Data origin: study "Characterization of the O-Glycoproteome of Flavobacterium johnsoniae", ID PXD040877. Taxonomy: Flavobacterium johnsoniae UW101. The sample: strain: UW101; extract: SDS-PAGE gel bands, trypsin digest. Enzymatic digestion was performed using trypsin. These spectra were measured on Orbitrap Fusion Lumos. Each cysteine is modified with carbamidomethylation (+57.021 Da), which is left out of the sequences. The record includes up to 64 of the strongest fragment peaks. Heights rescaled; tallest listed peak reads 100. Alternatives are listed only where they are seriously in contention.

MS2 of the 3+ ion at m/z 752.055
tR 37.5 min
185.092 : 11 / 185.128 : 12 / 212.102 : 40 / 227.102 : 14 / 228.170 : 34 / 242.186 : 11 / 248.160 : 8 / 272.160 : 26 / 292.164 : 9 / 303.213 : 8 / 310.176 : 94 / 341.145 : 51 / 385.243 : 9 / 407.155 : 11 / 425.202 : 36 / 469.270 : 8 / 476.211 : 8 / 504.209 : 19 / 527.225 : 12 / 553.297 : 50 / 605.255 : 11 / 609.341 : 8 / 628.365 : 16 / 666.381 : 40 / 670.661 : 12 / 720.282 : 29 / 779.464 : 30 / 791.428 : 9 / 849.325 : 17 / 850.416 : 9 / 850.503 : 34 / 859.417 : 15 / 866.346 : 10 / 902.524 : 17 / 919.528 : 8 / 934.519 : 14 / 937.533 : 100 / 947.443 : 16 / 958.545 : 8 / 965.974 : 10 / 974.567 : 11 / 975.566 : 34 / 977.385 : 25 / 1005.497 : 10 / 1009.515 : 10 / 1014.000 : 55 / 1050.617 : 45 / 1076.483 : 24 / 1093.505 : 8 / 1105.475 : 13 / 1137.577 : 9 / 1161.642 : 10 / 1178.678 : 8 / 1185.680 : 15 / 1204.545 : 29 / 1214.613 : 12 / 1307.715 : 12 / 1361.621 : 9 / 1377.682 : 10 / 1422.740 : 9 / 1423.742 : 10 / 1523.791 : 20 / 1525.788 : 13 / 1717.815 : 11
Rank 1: VKPNEYTDEQLSALIKDYK
Probability: 99%
Modifications: none; Molecular formula: C101H160N24O34; Explained intensity: 70%; Bond coverage: 13 of 18; From protein: Peptidase family M16 domain protein (Fjoh_2253, A5FHP1); Observed mass: 2253.143 Da; Order not shown by the fragments: V1-K2, P3-Y6, Y18-K19
What each peak is: 310.176 y2, 425.202 y3, 553.297 y4, 666.381 y5, 779.464 y6, 850.503 y7, 937.533 y8, 469.270 y8++, 1050.617 y9, 1178.678 y10, 1307.715 y11, 1422.740 y12, 1523.791 y13, 1014.000 y17++, 228.170 b2, 947.443 b8, 1076.483 b9, 1204.545 b10, 292.164 y2-H2O, 919.528 y8-H2O, 1161.642 y10-NH3, 185.128 int(AL), 212.102 int(PN), 242.186 int(IK), 272.160 int(LSA), 341.145 int(PNE), 385.243 int(LSAL), 407.155 int(NEY), 504.209 int(PNEY), 605.255 int(PNEYT), 720.282 int(PNEYTD), 1423.742 y12 isotope